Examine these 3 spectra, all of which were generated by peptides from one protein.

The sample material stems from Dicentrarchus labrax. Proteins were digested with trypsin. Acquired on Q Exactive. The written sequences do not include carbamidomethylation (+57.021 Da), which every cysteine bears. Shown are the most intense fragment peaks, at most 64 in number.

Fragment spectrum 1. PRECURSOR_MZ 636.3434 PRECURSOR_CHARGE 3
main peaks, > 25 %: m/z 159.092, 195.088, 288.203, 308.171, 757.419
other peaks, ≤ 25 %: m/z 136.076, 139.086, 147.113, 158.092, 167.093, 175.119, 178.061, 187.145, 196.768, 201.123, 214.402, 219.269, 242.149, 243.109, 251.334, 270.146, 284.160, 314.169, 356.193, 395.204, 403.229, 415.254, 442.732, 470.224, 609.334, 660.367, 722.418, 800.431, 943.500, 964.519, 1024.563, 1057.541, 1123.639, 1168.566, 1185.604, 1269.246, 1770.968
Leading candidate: GHISTLLQNWPEKDIR
How sure: confident, 99%
Assigned peaks: 158.092 y1-NH3, 159.092 imm(W), 167.093 a2, 175.119 y1, 195.088 b2, 201.123 int(IS), 242.149 int(LQ), 243.109 int(QN), 288.203 y2, 308.171 b3, 356.193 int(LQN), 395.204 b4, 403.229 y3, 415.254 int(ISTL), 470.224 int(PEKD), 609.334 b6, 660.367 y5, 722.418 b7, 757.419 y6, 800.431 y13++, 943.500 y7, 964.519 b9, 1057.541 y8, 1168.566 y9-NH3, 1185.604 y9

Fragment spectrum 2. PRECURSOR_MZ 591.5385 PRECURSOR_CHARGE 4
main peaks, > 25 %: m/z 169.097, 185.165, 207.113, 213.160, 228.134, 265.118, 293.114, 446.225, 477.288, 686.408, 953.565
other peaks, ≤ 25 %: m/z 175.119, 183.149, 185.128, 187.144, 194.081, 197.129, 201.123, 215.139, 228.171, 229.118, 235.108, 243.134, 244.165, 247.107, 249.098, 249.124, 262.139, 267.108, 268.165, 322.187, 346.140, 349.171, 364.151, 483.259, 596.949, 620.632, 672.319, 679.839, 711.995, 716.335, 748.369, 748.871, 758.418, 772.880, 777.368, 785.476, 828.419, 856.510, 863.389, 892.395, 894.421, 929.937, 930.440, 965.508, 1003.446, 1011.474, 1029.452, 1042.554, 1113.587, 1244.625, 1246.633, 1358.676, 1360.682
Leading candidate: IVEYAYEHNMATLRPEPSDK
How sure: confident, 99%
Assigned peaks: 185.165 a2, 213.160 b2, 262.139 y2, 346.140 int(EYA-H2O), 349.171 y3, 364.151 int(EYA), 446.225 y4, 672.319 y6, 679.839 y12++, 748.369 y13++, 748.871 y13++ isotope, 828.419 y7, 894.421 y15++, 929.937 y16++, 930.440 y16++ isotope, 1011.474 y17++, 1042.554 y9, 1113.587 y10, 1244.625 y11, 1358.676 y12
Probably co-isolated: KVPAVPESLLK (2+, m/z 590.87): 228.171 b2, 686.408 y6, 785.476 y7, 856.510 y8, 953.565 y9

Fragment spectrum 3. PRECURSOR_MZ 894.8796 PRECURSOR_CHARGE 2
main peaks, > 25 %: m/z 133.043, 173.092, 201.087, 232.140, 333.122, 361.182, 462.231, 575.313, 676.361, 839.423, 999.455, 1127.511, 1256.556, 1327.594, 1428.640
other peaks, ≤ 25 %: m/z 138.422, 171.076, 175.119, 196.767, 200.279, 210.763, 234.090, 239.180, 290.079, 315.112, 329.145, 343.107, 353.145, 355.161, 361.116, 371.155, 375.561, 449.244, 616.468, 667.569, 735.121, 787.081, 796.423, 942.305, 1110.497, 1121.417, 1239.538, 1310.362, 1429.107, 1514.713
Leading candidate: AECTAEQCYTLTEGR
How sure: confident, 99%
Assigned peaks: 133.043 imm(C(cam)), 173.092 a2, 175.119 y1, 201.087 b2, 232.140 y2, 290.079 int(EC), 329.145 int(AEQ), 333.122 a3, 343.107 b3-H2O, 361.116 b3, 361.182 y3, 462.231 y4, 575.313 y5, 676.361 y6, 839.423 y7, 999.455 y8, 1127.511 y9, 1239.538 y10-NH3, 1256.556 y10, 1327.594 y11, 1428.640 y12

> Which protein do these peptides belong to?
Malic enzyme (me1, A0A8C4EJT9).

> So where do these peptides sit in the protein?
GHISTLLQNWPEKDIR (173-188), AECTAEQCYTLTEGR (453-467), IVEYAYEHNMATLRPEPSDK (557-576).

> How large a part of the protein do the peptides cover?
The covered part amounts to 51 of 611 residues (8%).